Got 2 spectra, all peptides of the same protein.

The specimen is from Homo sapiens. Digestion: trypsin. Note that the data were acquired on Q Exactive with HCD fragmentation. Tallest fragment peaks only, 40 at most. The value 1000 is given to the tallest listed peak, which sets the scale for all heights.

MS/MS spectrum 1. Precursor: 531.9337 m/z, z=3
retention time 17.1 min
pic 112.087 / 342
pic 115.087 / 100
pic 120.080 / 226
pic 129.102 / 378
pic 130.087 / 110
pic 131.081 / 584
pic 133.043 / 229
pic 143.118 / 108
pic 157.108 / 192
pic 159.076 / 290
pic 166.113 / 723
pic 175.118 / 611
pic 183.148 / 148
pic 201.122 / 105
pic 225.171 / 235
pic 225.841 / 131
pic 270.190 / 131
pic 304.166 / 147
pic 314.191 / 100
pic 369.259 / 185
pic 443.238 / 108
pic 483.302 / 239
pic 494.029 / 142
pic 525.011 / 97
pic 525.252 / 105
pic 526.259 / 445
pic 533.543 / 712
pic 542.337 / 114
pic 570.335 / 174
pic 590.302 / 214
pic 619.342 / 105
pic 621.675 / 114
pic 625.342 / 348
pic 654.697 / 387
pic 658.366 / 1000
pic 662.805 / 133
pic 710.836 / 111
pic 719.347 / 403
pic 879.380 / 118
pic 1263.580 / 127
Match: RLVNSQC[Carbamidomethyl]EFERR (high, 99%)
Fragment matches:
112.087 imm(R-17)
120.080 imm(F)
133.043 imm(C(cam))
157.108 y1-18
166.113 y2^2
175.118 y1
270.190 b2
304.166 y4^2
314.191 y2-17
369.259 b3
443.238 y3-17
483.302 b4
526.259 prec-17^3
542.337 a5
570.335 b5
590.302 y4-17
662.805 y10^2
710.836 y11-17^2
719.347 y11^2
879.380 y6-17
1263.580 b10

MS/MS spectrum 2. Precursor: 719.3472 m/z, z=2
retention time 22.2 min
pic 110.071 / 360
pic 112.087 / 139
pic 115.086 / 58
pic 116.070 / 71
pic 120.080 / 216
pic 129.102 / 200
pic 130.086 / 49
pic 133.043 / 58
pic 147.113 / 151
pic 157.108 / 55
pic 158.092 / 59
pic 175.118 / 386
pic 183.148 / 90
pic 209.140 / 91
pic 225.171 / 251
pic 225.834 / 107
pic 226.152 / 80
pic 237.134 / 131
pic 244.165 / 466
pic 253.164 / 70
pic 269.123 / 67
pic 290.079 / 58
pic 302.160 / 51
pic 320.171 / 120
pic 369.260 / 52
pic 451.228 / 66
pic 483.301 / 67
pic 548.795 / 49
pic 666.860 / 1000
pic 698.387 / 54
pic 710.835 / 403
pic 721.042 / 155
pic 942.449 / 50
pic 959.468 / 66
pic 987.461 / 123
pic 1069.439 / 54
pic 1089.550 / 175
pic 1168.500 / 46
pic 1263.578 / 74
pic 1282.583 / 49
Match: RLVNSQC[Carbamidomethyl]EFER (high, 99%)
Fragment matches:
112.087 imm(R-17)
120.080 imm(F)
133.043 imm(C(cam))
157.108 y1-18
158.092 y1-17
175.118 y1
253.164 b2-17
369.260 b3
451.228 y3
483.301 b4
698.387 b6
710.835 prec-17^2
959.468 a8
987.461 b8
1069.439 y8
1168.500 y9
1263.578 b10

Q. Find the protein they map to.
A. Bromodomain-containing protein 7 (BRD7, Q9NPI1).

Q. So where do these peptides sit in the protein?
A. RLVNSQCEFER (332-342), RLVNSQCEFERR (332-343).

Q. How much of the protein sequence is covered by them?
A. Coverage by residue: 12 of 651 (2%).